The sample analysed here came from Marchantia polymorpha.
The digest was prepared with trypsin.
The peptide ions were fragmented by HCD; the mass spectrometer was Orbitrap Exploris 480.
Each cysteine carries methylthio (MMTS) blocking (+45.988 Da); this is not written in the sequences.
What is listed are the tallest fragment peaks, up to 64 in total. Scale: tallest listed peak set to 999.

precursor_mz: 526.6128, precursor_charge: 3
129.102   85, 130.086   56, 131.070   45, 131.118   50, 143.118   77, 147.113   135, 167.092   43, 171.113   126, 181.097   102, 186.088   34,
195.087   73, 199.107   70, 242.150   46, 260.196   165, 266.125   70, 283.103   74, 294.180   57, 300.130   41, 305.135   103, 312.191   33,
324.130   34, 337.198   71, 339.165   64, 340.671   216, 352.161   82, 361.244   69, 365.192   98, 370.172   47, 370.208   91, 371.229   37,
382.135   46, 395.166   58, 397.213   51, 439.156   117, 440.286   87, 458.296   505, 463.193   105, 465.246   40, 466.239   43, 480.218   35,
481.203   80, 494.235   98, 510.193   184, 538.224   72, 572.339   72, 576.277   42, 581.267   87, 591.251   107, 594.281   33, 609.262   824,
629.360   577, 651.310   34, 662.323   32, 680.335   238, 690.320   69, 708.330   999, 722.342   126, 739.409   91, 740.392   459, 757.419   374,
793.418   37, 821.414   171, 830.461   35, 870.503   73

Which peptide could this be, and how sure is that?
VAGHEDVLQGNPTLK - almost certain, 99%

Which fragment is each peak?
129.102 = y1-H2O; 130.086 = y1-NH3; 143.118 = a2; 147.113 = y1; 167.092 = internal GH-CO; 171.113 = b2; 181.097 = internal PT-H2O; 186.088 = internal QG; 195.087 = internal GH; 199.107 = internal PT; 242.150 = internal LQ; 260.196 = y2; 266.125 = internal AGH; 294.180 = internal PTL-H2O; 300.130 = internal QGN; 305.135 = b6^2+; 312.191 = internal PTL; 324.130 = internal GHE; 337.198 = a4; 361.244 = y3; 365.192 = b4; 370.172 = internal GNPT; 370.208 = y7-H2O^2+; 382.135 = internal HED; 395.166 = internal AGHE; 439.156 = internal GHED; 440.286 = y4-H2O; 458.296 = y4; 466.239 = b9-H2O^2+; 481.203 = internal HEDV; 494.235 = b5; 572.339 = y5; 581.267 = a6; 591.251 = b6-H2O; 609.262 = b6; 629.360 = y6; 651.310 = b13-NH3^2+; 680.335 = a7; 690.320 = b7-H2O; 708.330 = b7; 739.409 = y7-H2O; 740.392 = y7-NH3; 757.419 = y7; 793.418 = a8; 821.414 = b8; 870.503 = y8

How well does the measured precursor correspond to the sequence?
The theoretical value, m/z 526.6142, yields a relative error of -2.8 ppm.

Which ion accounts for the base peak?
Ion: b7. m/z: 708.330. Corresponds to the first 7 residues (VAGHEDV), charge 1+.

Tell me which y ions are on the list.
y1, y2, y3, y4, y5, y6, y7 and y8.

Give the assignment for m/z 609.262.
The peak at m/z 609.262 belongs to b6, i.e. the first 6 residues (VAGHED), charge 1+.